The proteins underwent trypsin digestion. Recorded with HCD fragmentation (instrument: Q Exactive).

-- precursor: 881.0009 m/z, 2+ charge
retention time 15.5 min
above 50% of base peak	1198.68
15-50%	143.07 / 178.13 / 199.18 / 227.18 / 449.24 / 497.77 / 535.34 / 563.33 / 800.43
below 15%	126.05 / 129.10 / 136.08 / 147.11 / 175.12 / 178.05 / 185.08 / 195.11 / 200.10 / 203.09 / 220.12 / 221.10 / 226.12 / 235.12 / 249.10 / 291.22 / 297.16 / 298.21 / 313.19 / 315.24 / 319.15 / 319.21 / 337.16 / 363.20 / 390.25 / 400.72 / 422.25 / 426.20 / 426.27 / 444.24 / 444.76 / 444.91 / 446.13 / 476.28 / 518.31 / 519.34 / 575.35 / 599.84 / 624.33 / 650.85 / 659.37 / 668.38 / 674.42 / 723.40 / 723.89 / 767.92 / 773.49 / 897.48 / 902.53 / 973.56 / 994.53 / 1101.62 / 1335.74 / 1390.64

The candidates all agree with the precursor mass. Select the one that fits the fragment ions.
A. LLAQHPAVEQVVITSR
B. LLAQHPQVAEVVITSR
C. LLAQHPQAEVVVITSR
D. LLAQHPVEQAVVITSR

C, namely LLAQHPQAEVVVITSR.

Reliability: firm, 99%
Peak identities:
  175.12 y1 +R
  363.20 y3 +TS
  476.28 y4 +I
  575.35 y5 +V
  674.42 y6 +V
  773.49 y7 +V
  902.53 y8 +E
  973.56 y9 +A
  1101.62 y10 +Q
  1198.68 y11 +P
  599.84 y11++
  1335.74 y12 +H
  668.38 y12++
  767.92 y14++ +AQ
  227.18 b2 +LL
  298.21 b3 +A
  426.27 b4 +Q
  563.33 b5 +H
  659.37 y12-H2O++
  723.40 y13-H2O++
  723.89 y13-NH3++
  199.18 a2
  535.34 a5
  200.10 AQ internal
  226.12 PQ internal
  235.12 HP internal
  297.16 PQA internal
  313.19 LAQ internal
  337.16 AQH internal
  426.20 PQAE internal
  624.33 PQAEVV internal